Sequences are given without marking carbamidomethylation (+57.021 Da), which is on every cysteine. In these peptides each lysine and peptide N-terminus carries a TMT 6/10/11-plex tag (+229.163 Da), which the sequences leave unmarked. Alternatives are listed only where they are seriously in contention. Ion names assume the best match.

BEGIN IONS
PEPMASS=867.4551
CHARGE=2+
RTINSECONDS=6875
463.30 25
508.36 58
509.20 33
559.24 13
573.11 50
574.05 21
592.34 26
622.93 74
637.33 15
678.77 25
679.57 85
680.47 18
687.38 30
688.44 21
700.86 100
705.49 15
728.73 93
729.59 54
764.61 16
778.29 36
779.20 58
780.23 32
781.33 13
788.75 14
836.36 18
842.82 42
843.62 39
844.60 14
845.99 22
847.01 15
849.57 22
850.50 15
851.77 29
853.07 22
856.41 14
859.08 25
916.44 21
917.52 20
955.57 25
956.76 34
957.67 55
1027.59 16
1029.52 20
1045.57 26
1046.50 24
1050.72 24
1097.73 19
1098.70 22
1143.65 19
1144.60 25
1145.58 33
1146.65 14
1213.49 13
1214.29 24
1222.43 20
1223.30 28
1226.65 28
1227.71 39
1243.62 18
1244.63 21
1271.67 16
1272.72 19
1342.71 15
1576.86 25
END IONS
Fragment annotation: 463.30 [y2], 508.36 [b2], 592.34 [y3], 637.33 [b3], 687.38 [y4-H2O], 705.49 [y4], 955.57 [y6], 1029.52 [b7], 1097.73 [y8], 1226.65 [y9], 1243.62 [a9], 1271.67 [b9]
Best hit: YDEAASYIQ[Deamidated]SK (prob. 0.95)
Monoisotopic mass: 1732.8925 Da
Explained intensity: 16%
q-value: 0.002
From protein: Guanine nucleotide-binding protein G(i) subunit alpha-2 (GNAI2, P04899)
Species: Homo sapiens
Order not fixed by the main ion series: Y1-D2, S6-Y7, S10-K11

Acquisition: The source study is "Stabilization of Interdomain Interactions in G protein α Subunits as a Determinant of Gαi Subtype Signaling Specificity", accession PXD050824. Taxonomy: Homo sapiens. The protease here was trypsin. Fragmentation: CID; instrument: Orbitrap Fusion. The fragment scans are low resolution (about ±0.5 m/z).